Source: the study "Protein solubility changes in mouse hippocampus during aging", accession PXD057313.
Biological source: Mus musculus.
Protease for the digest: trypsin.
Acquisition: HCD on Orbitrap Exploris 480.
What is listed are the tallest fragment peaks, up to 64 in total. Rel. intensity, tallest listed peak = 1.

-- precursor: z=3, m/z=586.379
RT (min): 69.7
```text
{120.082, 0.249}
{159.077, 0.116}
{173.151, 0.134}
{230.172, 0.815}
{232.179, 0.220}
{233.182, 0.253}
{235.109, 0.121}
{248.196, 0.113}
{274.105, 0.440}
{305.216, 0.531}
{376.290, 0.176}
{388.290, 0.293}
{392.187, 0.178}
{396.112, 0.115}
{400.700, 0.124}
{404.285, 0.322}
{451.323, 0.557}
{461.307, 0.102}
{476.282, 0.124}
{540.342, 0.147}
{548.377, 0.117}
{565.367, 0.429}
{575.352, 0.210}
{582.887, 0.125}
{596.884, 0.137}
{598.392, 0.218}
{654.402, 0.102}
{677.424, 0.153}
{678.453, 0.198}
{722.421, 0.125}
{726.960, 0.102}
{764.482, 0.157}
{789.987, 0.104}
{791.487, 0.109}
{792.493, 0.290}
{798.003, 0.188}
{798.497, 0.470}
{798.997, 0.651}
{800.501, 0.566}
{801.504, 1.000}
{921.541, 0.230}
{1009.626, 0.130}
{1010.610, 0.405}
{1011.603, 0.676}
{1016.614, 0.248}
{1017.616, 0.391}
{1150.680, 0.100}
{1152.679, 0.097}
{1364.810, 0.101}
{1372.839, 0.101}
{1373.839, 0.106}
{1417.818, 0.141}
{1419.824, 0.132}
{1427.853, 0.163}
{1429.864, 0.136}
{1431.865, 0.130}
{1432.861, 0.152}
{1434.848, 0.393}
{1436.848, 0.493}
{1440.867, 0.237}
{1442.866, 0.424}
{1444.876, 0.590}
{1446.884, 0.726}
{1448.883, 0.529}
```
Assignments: y1 (451.323); y2 (565.367); y3 (678.453); y4 (792.493); y5 (921.541); y6 2+ (677.424); b1 (404.285); b4 2+ (540.342); b5 2+ (596.884); a1 (376.290); whole tag (305.216)
Proposed sequence: (+304.21)-VK(+304.21)ENLNK(+304.21)
Match probability: 0.99
Formula: C60[13C]21H140N14[15N]6O21
Monoisotopic mass: 1756.1029 Da
Cleavages seen: 6 of 6
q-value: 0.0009
Protein match: FMR1-interacting protein NUFIP2 (Nufip2, Q5F2E7)
Position in protein: 362-368
Observed mass: 1756.115 Da